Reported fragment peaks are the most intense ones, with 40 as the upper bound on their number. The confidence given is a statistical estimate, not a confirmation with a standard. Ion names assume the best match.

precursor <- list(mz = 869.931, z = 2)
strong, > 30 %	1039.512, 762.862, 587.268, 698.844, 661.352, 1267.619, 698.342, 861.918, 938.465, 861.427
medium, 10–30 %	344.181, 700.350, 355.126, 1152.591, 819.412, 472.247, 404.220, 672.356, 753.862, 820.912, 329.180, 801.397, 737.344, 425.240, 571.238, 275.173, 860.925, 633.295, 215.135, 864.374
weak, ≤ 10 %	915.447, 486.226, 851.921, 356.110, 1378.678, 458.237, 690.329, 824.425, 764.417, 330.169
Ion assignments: {"y6+": 661.35, "y7+": 824.43, "y8+": 938.47, "y9+": 1039.51, "y10+": 1152.59, "y11+": 1267.62, "y12++": 698.34, "y13++": 762.86, "y14++": 819.41, "b2+": 215.14, "b3+": 344.18, "b4+": 472.25, "b5+": 587.27, "b6+": 700.35, "b7+": 801.40, "b8+": 915.45, "y13-H2O++": 753.86, "a6+": 672.36, "precursor-H2O++": 860.93, "precursor-NH3++": 861.43, "internal ITN": 329.18, "internal DIT": 330.17, "y12++ iso1": 698.84}
Possible sequences:
1. TLEQDITNYKDEAAK (very high, 99%)
Modifications: none; Elemental formula: C74H119N19O29; Theoretical neutral mass: 1737.8421 Da; Backbone bonds with an ion: 9 of 14; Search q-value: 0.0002; Precursor neutral mass: 1737.847 Da; Order not shown by the fragments: K10-K15

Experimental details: The sample was taken from Adineta vaga. Experimental condition: material: whole animal soluble protein extract. The proteins underwent trypsin digestion. Instrument = timsTOF Pro.